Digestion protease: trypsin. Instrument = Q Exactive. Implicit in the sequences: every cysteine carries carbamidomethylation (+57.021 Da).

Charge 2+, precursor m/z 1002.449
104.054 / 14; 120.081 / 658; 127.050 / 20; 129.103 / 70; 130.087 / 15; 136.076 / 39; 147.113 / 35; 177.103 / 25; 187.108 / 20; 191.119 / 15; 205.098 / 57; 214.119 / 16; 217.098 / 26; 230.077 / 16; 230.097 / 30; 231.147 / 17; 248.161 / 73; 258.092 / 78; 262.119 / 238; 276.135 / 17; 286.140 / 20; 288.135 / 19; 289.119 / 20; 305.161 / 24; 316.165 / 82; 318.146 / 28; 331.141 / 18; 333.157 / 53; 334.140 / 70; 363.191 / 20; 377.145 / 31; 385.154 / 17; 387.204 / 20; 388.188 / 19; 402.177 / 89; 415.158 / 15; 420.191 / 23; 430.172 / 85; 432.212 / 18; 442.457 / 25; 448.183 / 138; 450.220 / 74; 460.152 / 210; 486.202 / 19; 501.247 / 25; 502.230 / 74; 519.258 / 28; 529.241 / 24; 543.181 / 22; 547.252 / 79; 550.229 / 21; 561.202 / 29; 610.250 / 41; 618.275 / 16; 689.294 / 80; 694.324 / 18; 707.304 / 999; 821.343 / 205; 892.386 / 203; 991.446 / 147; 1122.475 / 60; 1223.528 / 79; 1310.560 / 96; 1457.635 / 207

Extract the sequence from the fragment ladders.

The neutral mass calculated from the precursor m/z 1002.449 and charge 2+ is 2002.883 Da.

In the y series, reading runs from the C-terminus and begins at water plus a proton (19.018):
y1 147.113: +128.095 = K
y2 248.161: +101.048 = T
y3 363.191: +115.030 = D
y4 450.220: +87.029 = S
y5 610.250: +160.030 = C(+57.02)
y6 707.304: +97.054 = P
y7 821.343: +114.039 = N
y8 892.386: +71.043 = A
y9 991.446: +99.060 = V
y11 1223.528: +232.082 = tentatively M + T, order unknown
y12 1310.560: +87.032 = S
y13 1457.635: +147.075 = F
How far from the last y ion to MH+? 546.26 = an open gap

b series, read from the N-terminus, starting from a proton (1.007):
b(n) 262.119: +261.112 = tentatively F + N, order unknown
b(n) 333.157: +71.038 = A
b(n) 448.183: +115.026 = D
b(n) 547.252: +99.069 = V
b(n) 694.324: +147.072 = F

What the steps support is (261.112 Da)ADVFS(232.082 Da)VANPCSDTK; they leave the rest open.

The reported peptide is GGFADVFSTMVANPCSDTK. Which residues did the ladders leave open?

261.112 = GGF (calculated 261.111)
232.082 = TM (calculated 232.088)
Whole peptide: calculated 2002.876 Da, measured 2002.883.

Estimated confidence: 99%
Annotated peaks:
mz,ion
104.05,immonium M
120.08,immonium F
129.10,y1-H2O+
130.09,y1-NH3+
147.11,y1+
177.10,int(GF-CO)
205.10,int(GF)
230.10,int(PC-CO)
248.16,y2+
258.09,int(PC)
262.12,b3+
276.14,int(GFA)
286.14,int(ADV)
305.16,a4+
333.16,b4+
334.14,int(FAD)
363.19,y3+
420.19,a5+
430.17,b5-H2O+
432.21,y4-H2O+
448.18,b5+
450.22,y4+
460.15,int(PCSD)
519.26,a6+
529.24,b6-H2O+
547.25,b6+
561.20,int(PCSDT)
610.25,y5+
689.29,y6-H2O+
694.32,b7+
707.30,y6+
821.34,y7+
892.39,y8+
991.45,y9+
1223.53,y11+
1310.56,y12+
1457.64,y13+